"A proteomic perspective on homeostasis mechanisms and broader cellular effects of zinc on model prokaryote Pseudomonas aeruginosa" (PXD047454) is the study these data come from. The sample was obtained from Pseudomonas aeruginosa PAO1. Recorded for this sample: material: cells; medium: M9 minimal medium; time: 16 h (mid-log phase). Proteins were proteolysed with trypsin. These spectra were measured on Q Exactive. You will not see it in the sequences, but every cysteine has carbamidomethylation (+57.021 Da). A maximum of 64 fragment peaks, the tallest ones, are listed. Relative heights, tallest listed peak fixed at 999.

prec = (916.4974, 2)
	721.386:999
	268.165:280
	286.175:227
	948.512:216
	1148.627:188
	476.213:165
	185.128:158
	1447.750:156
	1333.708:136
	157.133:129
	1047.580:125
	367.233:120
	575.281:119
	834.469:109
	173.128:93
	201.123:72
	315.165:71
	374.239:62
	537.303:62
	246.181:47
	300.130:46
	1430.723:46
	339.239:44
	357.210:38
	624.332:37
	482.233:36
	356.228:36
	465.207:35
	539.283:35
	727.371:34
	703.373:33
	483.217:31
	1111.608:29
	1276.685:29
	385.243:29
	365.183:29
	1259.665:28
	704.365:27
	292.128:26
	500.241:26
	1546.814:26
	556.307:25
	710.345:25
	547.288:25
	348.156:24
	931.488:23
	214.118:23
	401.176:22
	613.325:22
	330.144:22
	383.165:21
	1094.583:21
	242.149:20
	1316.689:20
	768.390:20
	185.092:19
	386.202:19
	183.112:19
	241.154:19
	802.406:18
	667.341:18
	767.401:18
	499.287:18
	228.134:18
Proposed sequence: AITVNGQTVNIPSYQVK - 99%
Mass error: -2.0 ppm | Share of listed intensity explained: 92% | Protein match: Small ribosomal subunit protein uS4 (rpsD, O52759) | Residues: 122-138 | Species: Pseudomonas aeruginosa | Observed mass: 1830.980 Da
Fragment annotation:
157.133: a2
173.128: internal TV-CO
183.112: internal TV-H2O
185.092: internal PS
185.128: b2
201.123: internal TV
214.118: internal VN
228.134: internal NI
246.181: y2
268.165: b3-H2O
286.175: b3
292.128: internal YQ
300.130: internal NGQ
315.165: internal TVN
330.144: internal PSY-H2O
348.156: internal PSY
356.228: y3-H2O
357.210: y3-NH3
367.233: b4-H2O
374.239: y3
385.243: b4
386.202: internal GQTV
401.176: internal NGQT
476.213: internal PSYQ
499.287: b5
537.303: y4
539.283: b6-NH3
556.307: b6
575.281: internal PSYQV
624.332: y5
667.341: b7-NH3
703.373: y6-H2O
704.365: y6-NH3
721.386: y6
767.401: b8-H2O
768.390: b8-NH3
834.469: y7
931.488: y8-NH3
948.512: y8
1047.580: y9
1094.583: b11-NH3
1111.608: b11
1148.627: y10
1259.665: y11-NH3
1276.685: y11
1316.689: y12-NH3
1333.708: y12
1430.723: y13-NH3
1447.750: y13
1546.814: y14